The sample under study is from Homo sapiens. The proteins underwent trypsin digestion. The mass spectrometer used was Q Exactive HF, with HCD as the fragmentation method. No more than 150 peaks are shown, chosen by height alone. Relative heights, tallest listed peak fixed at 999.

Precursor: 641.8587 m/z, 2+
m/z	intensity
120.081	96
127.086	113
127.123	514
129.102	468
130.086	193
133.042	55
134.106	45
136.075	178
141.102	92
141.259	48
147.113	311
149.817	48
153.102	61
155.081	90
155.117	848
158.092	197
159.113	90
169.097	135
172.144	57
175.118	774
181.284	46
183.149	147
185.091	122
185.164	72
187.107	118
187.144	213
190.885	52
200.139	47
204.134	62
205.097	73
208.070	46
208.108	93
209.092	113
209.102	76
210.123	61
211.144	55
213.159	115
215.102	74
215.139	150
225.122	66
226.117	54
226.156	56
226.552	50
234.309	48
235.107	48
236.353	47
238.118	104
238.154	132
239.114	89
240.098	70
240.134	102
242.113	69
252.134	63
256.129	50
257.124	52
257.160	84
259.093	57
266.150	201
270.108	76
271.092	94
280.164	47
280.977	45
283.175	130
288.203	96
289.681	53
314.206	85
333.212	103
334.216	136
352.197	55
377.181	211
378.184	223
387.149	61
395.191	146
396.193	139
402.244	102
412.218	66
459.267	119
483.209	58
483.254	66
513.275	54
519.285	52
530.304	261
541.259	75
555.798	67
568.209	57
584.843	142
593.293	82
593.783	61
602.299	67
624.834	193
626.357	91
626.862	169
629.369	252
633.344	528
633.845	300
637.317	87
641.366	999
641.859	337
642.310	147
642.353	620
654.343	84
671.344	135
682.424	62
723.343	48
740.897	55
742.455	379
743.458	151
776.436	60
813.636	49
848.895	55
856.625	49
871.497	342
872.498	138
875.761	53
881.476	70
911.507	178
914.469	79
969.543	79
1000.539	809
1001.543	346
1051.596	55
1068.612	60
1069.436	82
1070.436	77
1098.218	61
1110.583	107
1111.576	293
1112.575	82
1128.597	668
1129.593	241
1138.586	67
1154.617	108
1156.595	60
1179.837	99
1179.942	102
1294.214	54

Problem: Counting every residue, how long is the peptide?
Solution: It contains 10 residues.

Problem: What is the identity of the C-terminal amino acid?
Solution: It is arginine (R).

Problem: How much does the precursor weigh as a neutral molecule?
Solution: Neutral mass = 2 × (m/z − 1.00728) = 1281.703 Da.

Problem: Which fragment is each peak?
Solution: y1 +R 175.118, y3 +QV 402.244, y4 +Q 530.304, y5 +V 629.369, y6 +L 742.455, y7 +E 871.497, y8 +E 1000.539, y9 +Q 1128.597, b1 +(+26)-K 155.117, b2 +Q 283.175, b3 +E 412.218, b4 +E 541.259, b5 +L 654.343, b7 +VQ 881.476, y1-NH3 158.092, y2-NH3 257.160, y4-NH3 513.275, y9-H2O 1110.583, y9-NH3 1111.576, y9-H2O++ 555.798, b2-NH3 266.150, b3-NH3 395.191, b5-NH3 637.317, a1 127.123, prec-NH3++ 633.344, prec++ 641.859, LV-CO internal 185.164, LV internal 213.159, QQ internal 257.124, EE internal 259.093, QEE internal 387.149, prec-NH3++ isotope 633.845, y6 isotope 743.458, y7 isotope 872.498, y8 isotope 1001.543, y9-NH3 isotope 1112.575, y9 isotope 1129.593

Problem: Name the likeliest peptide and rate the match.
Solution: (+26)-KQEELVQQVR (confidence 90%)

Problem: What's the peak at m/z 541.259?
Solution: The identity of the m/z 541.259 peak is b4: the first 4 residues (KQEE), charge 1+.

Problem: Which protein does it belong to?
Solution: Methyl-CpG-binding domain protein 3 (MBD3, O95983), residues 227 to 236.

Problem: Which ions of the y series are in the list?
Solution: y1, y3, y4, y5, y6, y7, y8 and y9.